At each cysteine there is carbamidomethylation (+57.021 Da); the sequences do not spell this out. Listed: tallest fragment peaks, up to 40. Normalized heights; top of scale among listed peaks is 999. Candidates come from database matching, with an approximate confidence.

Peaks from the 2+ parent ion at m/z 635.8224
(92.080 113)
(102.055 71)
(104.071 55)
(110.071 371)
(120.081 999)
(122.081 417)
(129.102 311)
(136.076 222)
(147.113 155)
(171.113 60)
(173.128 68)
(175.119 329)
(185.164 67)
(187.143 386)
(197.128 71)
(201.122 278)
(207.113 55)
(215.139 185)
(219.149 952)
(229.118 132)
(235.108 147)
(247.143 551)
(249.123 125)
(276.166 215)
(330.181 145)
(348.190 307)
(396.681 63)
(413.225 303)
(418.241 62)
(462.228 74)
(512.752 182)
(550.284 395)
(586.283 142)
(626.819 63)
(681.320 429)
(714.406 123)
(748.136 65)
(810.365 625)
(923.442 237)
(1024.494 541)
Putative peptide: VFTIEMHHTR - secure, 99%
Theoretical neutral mass: 1269.6288 Da
Precursor mass error: +1.1 ppm
Intensity explained: 77%
Bond coverage: 9 of 9
Order not fixed by the main ion series: none
Explained peaks: 102.055 = immonium E | 110.071 = immonium H | 120.081 = immonium F | 175.119 = y1 | 187.143 = int TI-CO | 197.128 = int TI-H2O | 215.139 = int TI | 219.149 = a2 | 247.143 = b2 | 249.123 = int FT | 276.166 = y2 | 330.181 = b3-H2O | 348.190 = b3 | 396.681 = y6-H2O++ | 413.225 = y3 | 462.228 = y7++ | 512.752 = y8++ | 550.284 = y4 | 586.283 = y9++ | 626.819 = prec-H2O++ | 681.320 = y5 | 810.365 = y6 | 923.442 = y7 | 1024.494 = y8

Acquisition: Sample conditions: organism: marine phytoplankton community (marine metagenome); material: seawater particulate biomass on GFF filter; setting: coastal Antarctic surface ocean, shipboard incubation. The proteins had been digested by trypsin. The measurements were made on Orbitrap Fusion.